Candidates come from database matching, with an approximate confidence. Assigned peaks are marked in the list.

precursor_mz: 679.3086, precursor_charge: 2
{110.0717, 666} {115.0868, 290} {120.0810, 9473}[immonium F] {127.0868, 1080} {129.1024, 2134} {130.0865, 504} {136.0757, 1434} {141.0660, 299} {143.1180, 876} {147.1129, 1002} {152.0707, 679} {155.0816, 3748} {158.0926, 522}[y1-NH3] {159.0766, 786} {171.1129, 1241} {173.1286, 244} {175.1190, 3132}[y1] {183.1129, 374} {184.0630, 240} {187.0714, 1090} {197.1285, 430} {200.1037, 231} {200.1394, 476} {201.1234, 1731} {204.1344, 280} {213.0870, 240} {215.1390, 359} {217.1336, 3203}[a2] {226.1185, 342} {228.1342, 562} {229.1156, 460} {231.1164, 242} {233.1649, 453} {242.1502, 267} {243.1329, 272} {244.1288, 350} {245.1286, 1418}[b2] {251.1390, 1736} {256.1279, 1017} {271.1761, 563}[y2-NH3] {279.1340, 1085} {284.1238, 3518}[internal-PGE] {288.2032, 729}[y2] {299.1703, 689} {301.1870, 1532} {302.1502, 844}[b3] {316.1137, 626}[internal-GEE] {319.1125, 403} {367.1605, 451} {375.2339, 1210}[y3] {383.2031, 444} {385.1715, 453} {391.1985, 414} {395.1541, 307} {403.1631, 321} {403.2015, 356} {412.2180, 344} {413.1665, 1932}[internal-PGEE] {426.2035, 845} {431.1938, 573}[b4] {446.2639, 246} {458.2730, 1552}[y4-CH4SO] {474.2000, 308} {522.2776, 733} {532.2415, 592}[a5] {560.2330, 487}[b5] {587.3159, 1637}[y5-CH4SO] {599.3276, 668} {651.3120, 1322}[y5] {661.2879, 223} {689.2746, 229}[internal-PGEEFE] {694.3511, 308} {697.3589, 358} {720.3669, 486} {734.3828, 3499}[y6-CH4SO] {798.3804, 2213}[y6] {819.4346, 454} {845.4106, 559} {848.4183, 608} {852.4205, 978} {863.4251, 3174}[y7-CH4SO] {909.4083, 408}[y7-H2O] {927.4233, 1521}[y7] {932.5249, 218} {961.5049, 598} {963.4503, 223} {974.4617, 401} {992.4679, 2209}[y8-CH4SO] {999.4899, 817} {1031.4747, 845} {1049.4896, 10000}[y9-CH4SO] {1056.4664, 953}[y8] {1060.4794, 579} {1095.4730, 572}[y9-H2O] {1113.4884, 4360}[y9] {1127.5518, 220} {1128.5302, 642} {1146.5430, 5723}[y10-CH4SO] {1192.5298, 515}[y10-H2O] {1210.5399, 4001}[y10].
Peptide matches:
  FPGEEFEM(+15.99)SLR [99%]
Formula: C60H88N14O20S
Calculated monoisotopic mass: 1356.6020 Da
Explained intensity: 62%
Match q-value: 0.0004

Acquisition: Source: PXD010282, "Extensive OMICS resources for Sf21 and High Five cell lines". The study covers Spodoptera frugiperda and Trichoplusia ni. Sample conditions: strain: Sf21; material: cells; extract: tryptic peptides, high pH reversed-phase prefractionated; method: MaxQuant Andromeda peak list, HCD FTMS. The digesting enzyme was trypsin. Charge deconvolution was applied to those fragments whose charge was readable.